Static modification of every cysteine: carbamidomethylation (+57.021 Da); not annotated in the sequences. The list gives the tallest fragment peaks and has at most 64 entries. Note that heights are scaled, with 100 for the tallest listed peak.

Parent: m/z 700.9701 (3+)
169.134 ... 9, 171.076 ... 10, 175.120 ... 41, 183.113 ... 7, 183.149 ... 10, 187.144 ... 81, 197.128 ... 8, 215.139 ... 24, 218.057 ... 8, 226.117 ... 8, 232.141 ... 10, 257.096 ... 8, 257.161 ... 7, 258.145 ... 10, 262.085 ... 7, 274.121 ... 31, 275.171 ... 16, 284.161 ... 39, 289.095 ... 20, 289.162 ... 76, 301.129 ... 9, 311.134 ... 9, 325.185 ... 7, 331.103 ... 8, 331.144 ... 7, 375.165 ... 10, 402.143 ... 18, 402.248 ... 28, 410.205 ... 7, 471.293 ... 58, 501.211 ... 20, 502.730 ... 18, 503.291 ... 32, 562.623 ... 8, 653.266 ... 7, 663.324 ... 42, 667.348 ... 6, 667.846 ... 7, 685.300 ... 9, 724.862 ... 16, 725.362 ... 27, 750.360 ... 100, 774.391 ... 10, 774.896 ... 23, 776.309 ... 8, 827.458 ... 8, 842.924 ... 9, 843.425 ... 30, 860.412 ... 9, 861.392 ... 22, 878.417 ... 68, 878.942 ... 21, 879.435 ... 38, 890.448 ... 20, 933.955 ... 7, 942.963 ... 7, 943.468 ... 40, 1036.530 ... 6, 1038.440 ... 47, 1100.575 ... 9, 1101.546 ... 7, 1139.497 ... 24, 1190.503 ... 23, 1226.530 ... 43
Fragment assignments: 175.12: y1 +R, 232.14: y2 +G, 289.16: y3 +G, 402.25: y4 +I, 503.29: y5 +T, 663.32: y6 +C, 750.36: y7 +S, 878.42: y8 +Q, 1038.44: y9 +C, 1139.50: y10 +T, 1226.53: y11 +S, 274.12: b2 +LC, 375.17: b3 +T, 776.31: b7, 860.41: y8-18, 861.39: y8-17, 187.14: internal TI-28, 197.13: internal TI-18, 215.14: internal TI, 262.09: internal CT, 289.10: internal CQ, 402.14: internal PSGC, 501.21: internal PSGCV
Candidates:
1. LCTPSGCVSTCQSCTIGGR (secure, 99%)
Elemental formula: C80H137N27O31S4
Bond coverage: 14 of 18
Protein's organism: Dreissena polymorpha

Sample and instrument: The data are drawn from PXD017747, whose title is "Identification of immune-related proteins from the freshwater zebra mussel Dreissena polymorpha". The biological material was derived from Dreissena polymorpha. Enzyme: trypsin. The data come from Q Exactive HF.